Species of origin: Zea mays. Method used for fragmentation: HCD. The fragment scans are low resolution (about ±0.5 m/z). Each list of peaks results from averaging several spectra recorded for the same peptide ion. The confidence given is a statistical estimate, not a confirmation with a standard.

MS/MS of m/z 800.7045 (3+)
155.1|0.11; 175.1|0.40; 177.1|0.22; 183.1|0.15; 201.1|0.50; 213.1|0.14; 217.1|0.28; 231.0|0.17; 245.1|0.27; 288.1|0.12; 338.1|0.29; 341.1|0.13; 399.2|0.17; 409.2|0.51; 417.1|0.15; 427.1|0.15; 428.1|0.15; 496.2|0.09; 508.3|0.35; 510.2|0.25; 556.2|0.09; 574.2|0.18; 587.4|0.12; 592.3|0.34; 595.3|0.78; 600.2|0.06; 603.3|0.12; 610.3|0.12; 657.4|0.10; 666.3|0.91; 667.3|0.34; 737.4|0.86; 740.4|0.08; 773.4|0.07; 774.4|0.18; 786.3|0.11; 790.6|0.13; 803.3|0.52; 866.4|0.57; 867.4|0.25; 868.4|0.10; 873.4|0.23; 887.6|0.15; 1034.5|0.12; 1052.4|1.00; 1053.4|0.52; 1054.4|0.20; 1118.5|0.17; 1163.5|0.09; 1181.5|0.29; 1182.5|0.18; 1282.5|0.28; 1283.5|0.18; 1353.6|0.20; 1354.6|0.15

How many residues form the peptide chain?
The peptide has 22 residues.

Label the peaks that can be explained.
y1 +R 175.1
y2 +Y 338.1
y3 +A 409.2
y4 +V 508.3
y5 +S 595.3
y6 +A 666.3
y7 +A 737.4
y8 +E 866.4
y10 +GE 1052.4
y11 +E 1181.5
y12 +T 1282.5
y13 +A 1353.6
b2 +VT 201.1
b5 +FDE 592.3
b7 +PN 803.3
b10 +PFA 1118.5
b11++ +T 610.3
y10-H2O 1034.5
y11-H2O 1163.5
y15-H2O++ 790.6
b2-H2O 183.1
b5-H2O 574.2
b7-NH3 786.3
y6 13C 667.3
y8 13C 867.4
y10 13C 1053.4
y11 13C 1182.5
y12 13C 1283.5
y13 13C 1354.6

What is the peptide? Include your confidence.
VTFDEPNPFATEGEEAASVAYR (99%)

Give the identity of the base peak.
m/z 1052.4, ion y10, the last 10 residues (GEEAASVAYR), charge 1+.

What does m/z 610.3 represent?
m/z 610.3 is due to b11++, that is, the first 11 residues (VTFDEPNPFAT), charge 2+.

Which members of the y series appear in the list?
y1, y2, y3, y4, y5, y6, y7, y8, y10, y11, y12 and y13.

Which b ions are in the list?
b2, b5, b7, b10 and b11.